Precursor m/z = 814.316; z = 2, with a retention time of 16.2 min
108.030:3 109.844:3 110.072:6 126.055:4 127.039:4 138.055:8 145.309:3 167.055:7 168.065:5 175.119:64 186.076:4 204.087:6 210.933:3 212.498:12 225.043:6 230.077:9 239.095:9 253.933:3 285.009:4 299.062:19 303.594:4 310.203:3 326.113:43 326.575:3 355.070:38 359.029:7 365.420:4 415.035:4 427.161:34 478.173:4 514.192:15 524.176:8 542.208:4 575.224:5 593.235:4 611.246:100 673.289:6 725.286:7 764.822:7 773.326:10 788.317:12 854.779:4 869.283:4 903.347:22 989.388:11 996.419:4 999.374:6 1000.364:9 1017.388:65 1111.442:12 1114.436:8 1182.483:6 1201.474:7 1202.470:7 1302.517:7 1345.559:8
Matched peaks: y1 at 175.119; b2 at 230.077; y2 at 326.113; y3 at 427.161; y4 at 514.192; y5-H2O at 593.235; y5 at 611.246; y6 at 725.286; b7 at 788.317; b8 at 903.347; a9 at 989.388; y8 at 996.419; b9-H2O at 999.374; b9-NH3 at 1000.364; b9 at 1017.388; y9 at 1111.442; b10 at 1114.436; y10 at 1182.483; b11 at 1201.474; b11 iso1 at 1202.470; b12 at 1302.517
Assignment: NDDTADRDNPSTC(triox)R, highly likely
Formula: C58H94N22O31S
Calculated monoisotopic mass: 1626.6176 Da
Intensity explained: 66%
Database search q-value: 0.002
Taxon: Mus musculus
Measured neutral mass: 1626.617 Da
Order taken from the database: N1-D2, D3-T4

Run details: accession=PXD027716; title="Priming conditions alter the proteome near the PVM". The sample material stems from Mus musculus. Sample conditions: strain: T. gondii ME49 expressing GFP and luciferase; material: bone marrow-derived dendritic cells; treatment: Toxoplasma gondii infection; time: 2 h post-infection. Cleaved with trypsin. MS/MS on Q Exactive HF, fragmentation by HCD.